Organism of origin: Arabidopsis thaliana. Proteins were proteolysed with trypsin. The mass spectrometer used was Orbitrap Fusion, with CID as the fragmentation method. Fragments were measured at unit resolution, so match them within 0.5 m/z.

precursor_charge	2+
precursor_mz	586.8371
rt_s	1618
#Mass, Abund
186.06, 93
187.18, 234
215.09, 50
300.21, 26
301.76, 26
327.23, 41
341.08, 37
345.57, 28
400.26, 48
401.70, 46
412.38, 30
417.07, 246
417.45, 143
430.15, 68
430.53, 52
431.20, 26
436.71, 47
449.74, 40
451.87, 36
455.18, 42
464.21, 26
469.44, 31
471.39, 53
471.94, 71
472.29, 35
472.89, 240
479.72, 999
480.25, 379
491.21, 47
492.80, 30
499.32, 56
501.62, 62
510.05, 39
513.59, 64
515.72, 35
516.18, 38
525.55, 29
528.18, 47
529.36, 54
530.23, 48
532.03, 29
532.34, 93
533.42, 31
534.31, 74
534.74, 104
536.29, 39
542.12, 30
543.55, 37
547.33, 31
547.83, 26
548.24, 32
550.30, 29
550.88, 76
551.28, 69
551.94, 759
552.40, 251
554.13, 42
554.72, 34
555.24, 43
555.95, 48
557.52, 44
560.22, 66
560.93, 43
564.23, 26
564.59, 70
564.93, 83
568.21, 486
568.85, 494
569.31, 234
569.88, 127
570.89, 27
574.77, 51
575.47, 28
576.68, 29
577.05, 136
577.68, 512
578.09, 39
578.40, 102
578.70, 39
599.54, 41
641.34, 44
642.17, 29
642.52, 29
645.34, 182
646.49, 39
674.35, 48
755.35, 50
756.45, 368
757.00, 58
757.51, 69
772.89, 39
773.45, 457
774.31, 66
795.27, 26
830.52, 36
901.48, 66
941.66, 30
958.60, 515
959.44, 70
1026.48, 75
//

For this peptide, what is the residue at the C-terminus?
Lysine, symbol K.

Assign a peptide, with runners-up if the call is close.
TIGKQLDGNVK
Certainty: 99%

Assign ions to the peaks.
m/z 187.18: a2
m/z 215.09: b2
m/z 417.07: y4
m/z 479.72: y9^2
m/z 532.34: y5
m/z 533.42: y5+i
m/z 577.68: parent-H2O^2
m/z 641.34: b6
m/z 645.34: y6
m/z 646.49: y6+i
m/z 756.45: b7
m/z 773.45: y7
m/z 774.31: y7+i
m/z 901.48: y8
m/z 958.60: y9
m/z 959.44: y9+i

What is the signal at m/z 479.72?
mz=479.72; ion=y9^2; description=the last 9 residues (GKQLDGNVK), charge 2+

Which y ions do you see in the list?
y4, y5, y6, y7, y8 and y9.

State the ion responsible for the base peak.
m/z 479.72, ion y9^2, the last 9 residues (GKQLDGNVK), charge 2+.

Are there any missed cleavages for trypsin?
Missed cleavages: 1; C-terminal to K4.